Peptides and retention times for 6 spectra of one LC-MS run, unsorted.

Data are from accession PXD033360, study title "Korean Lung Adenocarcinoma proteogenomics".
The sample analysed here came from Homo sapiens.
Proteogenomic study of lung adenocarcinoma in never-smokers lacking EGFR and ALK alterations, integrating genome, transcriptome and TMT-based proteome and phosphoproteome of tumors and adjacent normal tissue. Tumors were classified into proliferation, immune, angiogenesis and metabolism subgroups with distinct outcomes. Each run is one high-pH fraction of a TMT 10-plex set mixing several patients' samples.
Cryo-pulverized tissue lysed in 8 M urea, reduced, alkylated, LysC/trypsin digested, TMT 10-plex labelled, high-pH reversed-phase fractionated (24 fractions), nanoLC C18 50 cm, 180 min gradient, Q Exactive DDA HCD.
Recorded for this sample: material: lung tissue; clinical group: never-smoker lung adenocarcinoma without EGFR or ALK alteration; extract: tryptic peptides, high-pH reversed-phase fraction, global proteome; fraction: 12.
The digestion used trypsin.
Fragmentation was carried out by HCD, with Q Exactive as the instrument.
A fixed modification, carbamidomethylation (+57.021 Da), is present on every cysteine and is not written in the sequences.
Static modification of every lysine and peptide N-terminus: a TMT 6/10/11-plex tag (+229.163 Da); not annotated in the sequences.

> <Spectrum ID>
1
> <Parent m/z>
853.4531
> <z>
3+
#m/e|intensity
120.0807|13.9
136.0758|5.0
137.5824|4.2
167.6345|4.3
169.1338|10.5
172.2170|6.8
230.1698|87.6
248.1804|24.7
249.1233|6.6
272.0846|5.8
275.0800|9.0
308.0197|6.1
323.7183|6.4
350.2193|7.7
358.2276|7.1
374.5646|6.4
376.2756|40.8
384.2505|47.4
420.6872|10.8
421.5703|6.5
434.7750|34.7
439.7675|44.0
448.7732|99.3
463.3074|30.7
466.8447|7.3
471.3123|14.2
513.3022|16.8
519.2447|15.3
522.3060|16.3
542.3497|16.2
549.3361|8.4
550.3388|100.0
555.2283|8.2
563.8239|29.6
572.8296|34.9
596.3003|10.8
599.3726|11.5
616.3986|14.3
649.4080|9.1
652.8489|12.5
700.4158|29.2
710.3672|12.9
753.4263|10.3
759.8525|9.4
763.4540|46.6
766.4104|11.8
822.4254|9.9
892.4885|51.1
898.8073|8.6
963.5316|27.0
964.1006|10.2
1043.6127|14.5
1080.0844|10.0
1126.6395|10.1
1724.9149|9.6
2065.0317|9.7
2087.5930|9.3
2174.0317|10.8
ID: QLAGM[Oxidation]ITFTCNLAENVSSK
ID confidence: secure
Annotated peaks:
- y1+, 376.2756
- y2+, 463.3074
- y3+, 550.3388
- y4+, 649.4080
- y5+, 763.4540
- y6+, 892.4885
- y7+, 963.5316
- b1+, 358.2276
- b2+, 471.3123
- b3+, 542.3497
- b4+, 599.3726
- b8-CH4SO+, 1043.6127
- Imm-F, 120.0807
- cleaved tag, 230.1698
RT: 130.9 min

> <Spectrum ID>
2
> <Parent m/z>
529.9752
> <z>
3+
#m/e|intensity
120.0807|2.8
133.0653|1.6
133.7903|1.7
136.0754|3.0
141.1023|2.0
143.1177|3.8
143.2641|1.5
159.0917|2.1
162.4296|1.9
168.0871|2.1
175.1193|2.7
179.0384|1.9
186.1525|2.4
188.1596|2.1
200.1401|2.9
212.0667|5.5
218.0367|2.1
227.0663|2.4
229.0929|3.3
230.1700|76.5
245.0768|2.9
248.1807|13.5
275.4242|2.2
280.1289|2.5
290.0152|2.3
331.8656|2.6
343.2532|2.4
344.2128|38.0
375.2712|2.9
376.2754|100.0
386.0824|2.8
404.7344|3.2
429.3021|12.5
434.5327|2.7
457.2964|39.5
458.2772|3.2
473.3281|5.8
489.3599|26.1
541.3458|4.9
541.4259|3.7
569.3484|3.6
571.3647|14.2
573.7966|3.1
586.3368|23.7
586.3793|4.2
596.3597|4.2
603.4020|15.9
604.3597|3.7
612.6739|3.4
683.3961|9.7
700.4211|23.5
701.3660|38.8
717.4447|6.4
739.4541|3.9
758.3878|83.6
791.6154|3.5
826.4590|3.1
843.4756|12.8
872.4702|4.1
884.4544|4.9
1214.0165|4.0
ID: NLEDGINNLK
ID confidence: secure
Annotated peaks:
- y1+, 376.2754
- y2+, 489.3599
- y3+, 603.4020
- y4+, 717.4447
- b1+, 344.2128
- b2+, 457.2964
- b3+, 586.3368
- b4+, 701.3660
- b5+, 758.3878
- y3-NH3+, 586.3793
- y4-NH3+, 700.4211
- a2+, 429.3021
- int(ED-H2O), 227.0663
- int(NN), 229.0929
- int(ED), 245.0768
- cleaved tag, 230.1700
RT: 125.7 min

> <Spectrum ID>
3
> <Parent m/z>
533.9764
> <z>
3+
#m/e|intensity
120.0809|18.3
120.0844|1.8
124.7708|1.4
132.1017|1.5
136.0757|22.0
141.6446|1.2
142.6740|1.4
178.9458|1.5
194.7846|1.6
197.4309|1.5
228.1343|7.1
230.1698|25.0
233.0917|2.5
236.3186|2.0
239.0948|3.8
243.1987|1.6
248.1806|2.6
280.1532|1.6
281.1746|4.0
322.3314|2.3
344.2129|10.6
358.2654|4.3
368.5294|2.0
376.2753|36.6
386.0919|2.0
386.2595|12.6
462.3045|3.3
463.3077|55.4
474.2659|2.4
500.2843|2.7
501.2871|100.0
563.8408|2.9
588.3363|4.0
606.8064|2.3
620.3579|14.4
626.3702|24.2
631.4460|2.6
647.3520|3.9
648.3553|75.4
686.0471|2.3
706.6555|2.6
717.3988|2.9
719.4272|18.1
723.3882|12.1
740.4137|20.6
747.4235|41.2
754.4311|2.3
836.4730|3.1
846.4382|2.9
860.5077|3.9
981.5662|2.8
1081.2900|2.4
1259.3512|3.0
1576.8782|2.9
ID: GVDFVLNYSK
ID confidence: secure
Annotated peaks:
- y1+, 376.2753
- y2+, 463.3077
- y3+, 626.3702
- y4+, 740.4137
- b2+, 386.2595
- b3+, 501.2871
- b4+, 648.3553
- b5+, 747.4235
- b6+, 860.5077
- y4-NH3+, 723.3882
- y5-NH3+, 836.4730
- a2+, 358.2654
- a4+, 620.3579
- a5+, 719.4272
- int(LN), 228.1343
- Imm-F, 120.0809
- Imm-Y, 136.0757
- cleaved tag, 230.1698
RT: 146.9 min

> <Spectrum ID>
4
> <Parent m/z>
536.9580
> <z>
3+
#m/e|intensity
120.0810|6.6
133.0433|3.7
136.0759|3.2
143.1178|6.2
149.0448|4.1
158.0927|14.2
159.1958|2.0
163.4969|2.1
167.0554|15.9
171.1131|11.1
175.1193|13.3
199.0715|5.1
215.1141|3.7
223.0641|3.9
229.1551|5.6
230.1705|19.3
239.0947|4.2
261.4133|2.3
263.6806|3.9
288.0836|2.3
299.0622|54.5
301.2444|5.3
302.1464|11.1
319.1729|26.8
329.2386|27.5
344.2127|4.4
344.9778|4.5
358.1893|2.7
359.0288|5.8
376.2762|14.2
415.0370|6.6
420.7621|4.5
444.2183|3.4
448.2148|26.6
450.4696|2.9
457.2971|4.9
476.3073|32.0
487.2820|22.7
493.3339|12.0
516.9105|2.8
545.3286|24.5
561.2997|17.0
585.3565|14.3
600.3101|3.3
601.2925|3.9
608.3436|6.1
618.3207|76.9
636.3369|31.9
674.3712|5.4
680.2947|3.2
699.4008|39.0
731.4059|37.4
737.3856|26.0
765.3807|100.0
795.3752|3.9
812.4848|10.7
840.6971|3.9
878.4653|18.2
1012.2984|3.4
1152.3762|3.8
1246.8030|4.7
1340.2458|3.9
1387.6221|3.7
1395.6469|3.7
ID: VFCELLGLESGR
ID confidence: secure
Annotated peaks:
- y1+, 175.1193
- y3+, 319.1729
- y4+, 448.2148
- y5+, 561.2997
- y6+, 618.3207
- y7+, 731.4059
- b1+, 329.2386
- b2+, 476.3073
- b3+, 636.3369
- b4+, 765.3807
- b5+, 878.4653
- y1-NH3+, 158.0927
- y2-NH3+, 215.1141
- y3-NH3+, 302.1464
- y6-H2O+, 600.3101
- y6-NH3+, 601.2925
- a1+, 301.2444
- a3+, 608.3436
- a4+, 737.3856
- int(LG-CO), 143.1178
- int(LG), 171.1131
- Imm-F, 120.0810
- Imm-C(cam), 133.0433
- cleaved tag, 230.1705
RT: 164.8 min

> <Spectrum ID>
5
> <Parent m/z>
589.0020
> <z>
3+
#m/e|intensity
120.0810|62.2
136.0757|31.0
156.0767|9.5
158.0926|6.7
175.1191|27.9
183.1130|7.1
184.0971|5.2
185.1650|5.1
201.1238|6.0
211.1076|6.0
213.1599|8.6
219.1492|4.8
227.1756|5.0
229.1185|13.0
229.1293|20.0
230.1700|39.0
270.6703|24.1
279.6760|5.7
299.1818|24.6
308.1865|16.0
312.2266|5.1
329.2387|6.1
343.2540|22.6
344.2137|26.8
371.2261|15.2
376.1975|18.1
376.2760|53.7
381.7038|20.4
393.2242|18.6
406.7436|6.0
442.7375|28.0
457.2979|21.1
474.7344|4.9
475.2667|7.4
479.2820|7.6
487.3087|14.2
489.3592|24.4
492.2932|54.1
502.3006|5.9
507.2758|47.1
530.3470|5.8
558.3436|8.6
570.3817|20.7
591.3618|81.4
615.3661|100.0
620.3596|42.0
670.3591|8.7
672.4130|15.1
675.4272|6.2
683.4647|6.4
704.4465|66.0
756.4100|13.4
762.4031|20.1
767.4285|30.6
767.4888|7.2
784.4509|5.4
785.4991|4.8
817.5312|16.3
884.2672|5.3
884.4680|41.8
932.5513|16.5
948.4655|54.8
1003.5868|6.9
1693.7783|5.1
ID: INTGM[Oxidation]ADILVVFAR
ID confidence: secure
Annotated peaks:
- y1+, 175.1191
- y3+, 393.2242
- y4+, 492.2932
- y5+, 591.3618
- y6+, 704.4465
- y7+, 817.5312
- y8+, 932.5513
- y9+, 1003.5868
- y9++, 502.3006
- b1+, 343.2540
- b2+, 457.2979
- b3+, 558.3436
- b4+, 615.3661
- b5+, 762.4031
- b7+, 948.4655
- y1-NH3+, 158.0926
- y2-NH3+, 229.1293
- y3-NH3+, 376.1975
- y4-NH3+, 475.2667
- y6-NH3++, 344.2137
- b7-CH4SO+, 884.4680
- a3+, 530.3470
- int(LV-CO), 185.1650
- int(DI-CO), 201.1238
- int(LV), 213.1599
- int(IL), 227.1756
- int(DI), 229.1185
- int(LVV), 312.2266
- Imm-F, 120.0810
- cleaved tag, 230.1700
RT: 161.1 min

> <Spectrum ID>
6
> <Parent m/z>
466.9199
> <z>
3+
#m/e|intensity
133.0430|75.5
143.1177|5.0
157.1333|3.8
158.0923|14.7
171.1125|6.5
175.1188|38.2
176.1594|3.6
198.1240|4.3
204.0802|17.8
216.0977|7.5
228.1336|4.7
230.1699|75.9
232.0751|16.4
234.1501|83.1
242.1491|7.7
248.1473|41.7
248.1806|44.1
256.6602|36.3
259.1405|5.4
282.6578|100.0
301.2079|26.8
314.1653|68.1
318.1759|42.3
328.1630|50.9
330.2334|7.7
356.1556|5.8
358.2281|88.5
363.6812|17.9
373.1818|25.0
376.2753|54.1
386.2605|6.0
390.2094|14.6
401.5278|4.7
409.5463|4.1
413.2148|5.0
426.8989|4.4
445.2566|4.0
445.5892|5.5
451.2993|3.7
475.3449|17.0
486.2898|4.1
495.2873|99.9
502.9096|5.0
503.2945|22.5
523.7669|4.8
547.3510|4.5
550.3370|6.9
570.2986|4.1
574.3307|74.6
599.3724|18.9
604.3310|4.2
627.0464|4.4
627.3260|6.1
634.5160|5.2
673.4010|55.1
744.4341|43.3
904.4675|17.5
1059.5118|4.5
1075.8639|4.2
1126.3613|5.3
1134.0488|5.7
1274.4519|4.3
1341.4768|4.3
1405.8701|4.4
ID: AGHCAVAINTR
ID confidence: secure
Annotated peaks:
- y1+, 175.1188
- y3+, 390.2094
- y4+, 503.2945
- y5+, 574.3307
- y6+, 673.4010
- y7+, 744.4341
- y8+, 904.4675
- b1+, 301.2079
- b2+, 358.2281
- b3+, 495.2873
- b3++, 248.1473
- b4++, 328.1630
- b5++, 363.6812
- b6++, 413.2148
- y1-NH3+, 158.0923
- y2-NH3+, 259.1405
- y3-NH3+, 373.1818
- a2+, 330.2334
- int(AV-CO), 143.1177
- int(AV), 171.1125
- int(CA-CO), 204.0802
- int(NT), 216.0977
- int(IN), 228.1336
- int(CA), 232.0751
- int(AVA), 242.1491
- Imm-C(cam), 133.0430
- cleaved tag, 230.1699
RT: 60.0 min